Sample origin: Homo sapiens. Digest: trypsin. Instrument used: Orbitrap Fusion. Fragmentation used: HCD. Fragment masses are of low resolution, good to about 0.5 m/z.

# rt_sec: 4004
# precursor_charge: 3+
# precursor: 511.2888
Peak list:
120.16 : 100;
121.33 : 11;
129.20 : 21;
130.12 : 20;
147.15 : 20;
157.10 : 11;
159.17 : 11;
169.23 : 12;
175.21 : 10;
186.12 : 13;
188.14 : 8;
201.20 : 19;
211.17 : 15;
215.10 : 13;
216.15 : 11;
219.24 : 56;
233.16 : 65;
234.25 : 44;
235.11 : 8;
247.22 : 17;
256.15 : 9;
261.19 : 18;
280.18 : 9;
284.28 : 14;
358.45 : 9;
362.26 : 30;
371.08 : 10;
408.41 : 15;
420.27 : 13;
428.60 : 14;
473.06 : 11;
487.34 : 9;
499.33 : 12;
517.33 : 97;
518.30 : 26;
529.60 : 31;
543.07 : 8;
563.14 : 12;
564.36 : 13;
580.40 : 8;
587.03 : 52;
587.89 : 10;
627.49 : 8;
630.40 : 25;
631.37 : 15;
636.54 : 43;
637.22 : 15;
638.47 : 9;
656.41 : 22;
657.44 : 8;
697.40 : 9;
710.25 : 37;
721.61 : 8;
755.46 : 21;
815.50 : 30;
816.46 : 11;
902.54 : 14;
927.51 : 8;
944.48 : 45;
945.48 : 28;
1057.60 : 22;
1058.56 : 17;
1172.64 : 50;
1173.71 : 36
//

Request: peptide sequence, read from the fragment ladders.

A neutral mass of 1530.845 Da follows from the precursor at m/z 511.2888 with charge 3+.

y ladder (C-terminus first), start = water + proton (19.018):
y1 147.15: +128.13 = K/Q
y3 420.27: +273.12 = a gap (could be C(+57.02) + L/I, or S + W, in either order)
y4 517.33: +97.06 = P
y5 630.40: +113.07 = L/I
y6 815.50: +185.10 = K(+57.02)
y7 944.48: +128.98 = E
y8 1057.60: +113.12 = L/I
y9 1172.64: +115.04 = D
Between the last y ion and the whole peptide (MH+): 359.21 = a gap of unknown composition

b ions in order from the N-terminus, measured from a proton (1.007):
b2 261.19: +260.18 = a gap (could be E + M, or F + L/I, or L/I + M(+15.99), or P + Y, in either order)
b 902.54: +641.35 = a gap of unknown composition

The complement of y 1172.64 lies 99.03 from b 261.19: V

These singly charged ions give only part of the sequence: <gap 260.18>VDLEK(+57.02)LP<gap 273.12>(K/Q). Each L may be isoleucine.

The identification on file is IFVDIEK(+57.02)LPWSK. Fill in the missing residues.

Gap 260.18 -> IF (260.152)
Gap 273.12 -> WS (273.111)
Whole peptide: calculated 1530.845 Da, measured 1530.845.

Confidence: very likely, 90%
Explained peaks: F immonium = 120.16, y1 = 147.15, W immonium = 159.17, a2 = 233.16, b2 = 261.19, y6++ = 408.41, y3 = 420.27, y7++ = 473.06, y4-H2O or b8-H2O++ = 499.33, y4 = 517.33, y4 isotope = 518.30, y8++ = 529.60, y9++ = 587.03, y10-H2O++ = 627.49, y5 = 630.40, y10++ = 636.54, y11++ = 710.25, y6 = 815.50, y6 isotope = 816.46, b7 = 902.54, y7-NH3 = 927.51, y7 = 944.48, y7 isotope = 945.48, y8 = 1057.60, y8 isotope = 1058.56, y9 = 1172.64, y9 isotope = 1173.71